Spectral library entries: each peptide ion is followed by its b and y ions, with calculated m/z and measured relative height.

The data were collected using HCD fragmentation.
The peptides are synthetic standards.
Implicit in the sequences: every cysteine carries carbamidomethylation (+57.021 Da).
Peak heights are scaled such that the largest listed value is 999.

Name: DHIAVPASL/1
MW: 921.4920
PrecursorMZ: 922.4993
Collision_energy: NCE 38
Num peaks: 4
253.09 999 b2
366.18 687 b3
387.22 51 y4
437.21 379 b4

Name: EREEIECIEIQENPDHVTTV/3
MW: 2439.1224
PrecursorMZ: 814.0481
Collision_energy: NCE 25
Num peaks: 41
110.07 58 imm(H)
118.09 170 y1
219.13 809 y2
286.15 28 b2
320.18 62 y3
384.70 31 y7^2+
393.69 44 b6^2+
415.19 23 b3
473.70 256 b7^2+
530.24 241 b8^2+
544.24 138 b4
556.31 104 y5
570.27 66 y10^2+
594.76 519 b9^2+
626.81 45 y11^2+
651.31 199 b10^2+
657.32 223 b5
671.34 41 y6
715.34 81 b11^2+
768.39 502 y7
779.86 130 b12^2+
786.36 407 b6
836.88 24 b13^2+
882.43 297 y8
885.40 26 b14^2+
946.39 597 b7
1011.45 544 b16^2+
1011.47 544 y9
1013.48 69 y17^2+
1059.48 409 b8
1060.98 235 b17^2+
1111.51 483 b18^2+
1139.53 255 y10
1162.03 96 b19^2+
1188.52 999 b9
1252.62 168 y11
1301.60 337 b10
1381.66 85 y12
1429.66 74 b11
1558.71 43 b12
1672.75 37 b13

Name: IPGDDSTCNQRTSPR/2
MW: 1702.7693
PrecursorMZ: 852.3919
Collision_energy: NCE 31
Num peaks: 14
175.12 44 y1
211.14 23 b2
272.17 62 y2
359.20 51 y3
383.19 21 b4
460.25 65 y4
498.22 39 b5
603.79 999 y10^2+
661.30 946 y11^2+
718.81 75 y12^2+
747.32 350 y13^2+
795.85 300 y14^2+
846.33 25 b8
1432.61 45 b13

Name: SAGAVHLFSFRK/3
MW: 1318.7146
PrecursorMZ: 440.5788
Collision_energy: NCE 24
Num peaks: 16
147.11 18 y1
159.08 171 b2
216.10 16 b3
287.14 6 b4
318.68 7 b7^2+
399.24 11 y6^2+
435.73 9 b9^2+
450.28 9 y3
467.77 51 y7^2+
517.30 79 y8^2+
537.31 20 y4
552.82 36 y9^2+
581.33 999 y10^2+
616.85 107 y11^2+
684.38 31 y5
797.47 19 y6

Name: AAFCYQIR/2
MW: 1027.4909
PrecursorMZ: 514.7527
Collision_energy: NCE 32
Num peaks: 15
143.08 223 b2
175.12 169 y1
288.20 112 y2
290.15 68 b3
370.18 150 y5^2+
416.26 216 y3
443.72 145 y6^2+
450.18 9 b4
479.23 5 y7^2+
579.32 968 y4
613.24 3 b5
739.36 999 y5
741.30 2 b6
886.42 516 y6
957.46 47 y7

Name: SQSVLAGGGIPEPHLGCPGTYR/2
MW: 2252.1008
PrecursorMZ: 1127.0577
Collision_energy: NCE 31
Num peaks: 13
216.10 190 b2
303.13 59 b3
402.20 56 b4
515.28 59 b5
593.30 182 y5
692.33 74 y12^2+
810.36 249 y7
923.44 73 y8
1157.55 429 y10
1383.65 999 y12
1553.75 47 y14
1667.80 202 y16
1738.83 186 y17

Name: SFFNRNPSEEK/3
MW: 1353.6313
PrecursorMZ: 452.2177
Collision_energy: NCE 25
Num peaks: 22
147.11 24 y1
235.11 95 b2
276.16 42 y2
295.15 56 y5^2+
326.66 2 b5^2+
352.17 2 y6^2+
382.18 4 b3
383.69 3 b6^2+
405.20 10 y3
430.22 11 y7^2+
432.21 2 b7^2+
475.73 1 b8^2+
487.24 111 y8^2+
492.23 22 y4
560.77 999 y9^2+
589.28 61 y5
634.31 62 y10^2+
652.32 11 b5
703.33 6 y6
766.36 26 b6
859.43 2 y7
973.47 1 y8

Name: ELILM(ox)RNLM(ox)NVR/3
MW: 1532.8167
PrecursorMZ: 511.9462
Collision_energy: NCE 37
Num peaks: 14
175.12 611 y1
243.13 671 b2
268.14 21 y4^2+
274.19 107 y2
324.68 37 y5^2+
388.23 375 y3
459.75 306 y7^2+
533.27 669 y8^2+
535.27 278 y4
589.81 999 y9^2+
646.35 354 y10^2+
648.35 92 y5
702.89 19 y11^2+
762.39 85 y6